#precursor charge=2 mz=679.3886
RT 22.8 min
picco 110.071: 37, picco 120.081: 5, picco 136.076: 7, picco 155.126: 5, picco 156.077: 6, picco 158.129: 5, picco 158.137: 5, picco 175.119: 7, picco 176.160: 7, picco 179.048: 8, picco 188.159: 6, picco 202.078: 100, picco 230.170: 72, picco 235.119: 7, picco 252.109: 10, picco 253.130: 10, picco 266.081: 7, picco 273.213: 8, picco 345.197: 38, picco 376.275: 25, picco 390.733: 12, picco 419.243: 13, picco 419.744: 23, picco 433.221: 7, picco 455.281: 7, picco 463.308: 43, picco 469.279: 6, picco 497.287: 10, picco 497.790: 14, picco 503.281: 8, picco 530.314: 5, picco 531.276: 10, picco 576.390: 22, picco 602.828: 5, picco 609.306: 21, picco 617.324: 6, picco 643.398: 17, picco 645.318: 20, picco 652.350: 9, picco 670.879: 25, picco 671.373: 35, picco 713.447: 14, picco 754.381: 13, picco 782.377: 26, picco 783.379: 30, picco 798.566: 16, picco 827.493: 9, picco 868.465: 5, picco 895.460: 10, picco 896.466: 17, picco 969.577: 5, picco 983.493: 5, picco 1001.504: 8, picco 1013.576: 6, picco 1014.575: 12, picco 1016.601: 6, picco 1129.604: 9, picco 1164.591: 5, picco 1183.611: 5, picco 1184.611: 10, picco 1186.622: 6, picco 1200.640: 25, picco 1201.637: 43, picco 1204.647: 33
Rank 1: (+229.16)-DWNHISK(+229.16) [90%]
Modifications: a TMT 6/10/11-plex tag on the N-terminus and a TMT 6/10/11-plex tag on K7 | Molecular formula: C56[13C]8H98N14[15N]2O16 | Theoretical neutral mass: 1356.7556 Da | Intensity explained: 36% | Cleavages seen: 6 of 6 | Measured neutral mass: 1356.763 Da | Order taken from the database: none
Labelled peaks: 110.071: immonium H | 230.170: cleaved tag | 345.197: b1 | 376.275: y1 | 463.308: y2 | 503.281: a2 | 531.276: b2 | 576.390: y3 | 617.324: a3 | 645.318: b3 | 713.447: y4 | 754.381: a4 | 782.377: b4 | 827.493: y5 | 895.460: b5 | 1013.576: y6

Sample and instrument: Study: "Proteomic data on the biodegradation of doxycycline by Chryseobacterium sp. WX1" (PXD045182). Taxon: Chryseobacterium sp. P567. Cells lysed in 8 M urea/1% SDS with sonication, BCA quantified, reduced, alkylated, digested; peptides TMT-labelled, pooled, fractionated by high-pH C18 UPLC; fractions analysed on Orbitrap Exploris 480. Experimental condition: strain: WX1; material: cells; time: 24 h; medium: doxycycline degradation medium. Protein digestion was performed with trypsin. Tandem mass spectra were obtained on Orbitrap Exploris 480 by means of HCD fragmentation.